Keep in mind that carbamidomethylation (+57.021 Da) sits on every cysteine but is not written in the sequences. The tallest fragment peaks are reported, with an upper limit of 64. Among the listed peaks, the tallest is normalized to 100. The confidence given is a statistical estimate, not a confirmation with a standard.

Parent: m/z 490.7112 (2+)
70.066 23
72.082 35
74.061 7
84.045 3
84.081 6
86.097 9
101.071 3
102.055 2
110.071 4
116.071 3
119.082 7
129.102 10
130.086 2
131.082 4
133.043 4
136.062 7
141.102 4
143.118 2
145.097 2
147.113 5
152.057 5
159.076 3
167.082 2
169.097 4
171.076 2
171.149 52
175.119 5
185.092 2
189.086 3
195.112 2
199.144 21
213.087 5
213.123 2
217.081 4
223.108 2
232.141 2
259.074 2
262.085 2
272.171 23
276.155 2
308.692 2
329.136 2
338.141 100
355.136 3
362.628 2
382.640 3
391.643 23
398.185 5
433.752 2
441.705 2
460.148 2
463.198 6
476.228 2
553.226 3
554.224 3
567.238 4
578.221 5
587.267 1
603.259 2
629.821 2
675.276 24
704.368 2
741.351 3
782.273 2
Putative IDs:
- TGFSM[Oxidation]FM[Oxidation]K 0.45
Neutral mass: 979.408 Da
Identified fragments: a1 (74.061) | immonium K-17 (84.081) | y1-18 (129.102) | y1-17 (130.086) | a2 (131.082) | y1 (147.113) | b2 (159.076) | y5-18^2+ (329.136) | y5^2+ (338.141) | y5 (675.276)

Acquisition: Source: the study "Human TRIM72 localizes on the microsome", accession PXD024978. Taxon: Homo sapiens. Sample details: strain: HEK293T; material: TRIM72-bound microvesicle fraction (size exclusion chromatography); genotype: overexpression of 2xStrep-tagged human TRIM72; time: 48 h after transfection; extract: streptactin affinity purification and size exclusion fraction, FASP digest. Enzyme: trypsin. For these measurements the instrument was Q Exactive and fragmentation was done by HCD.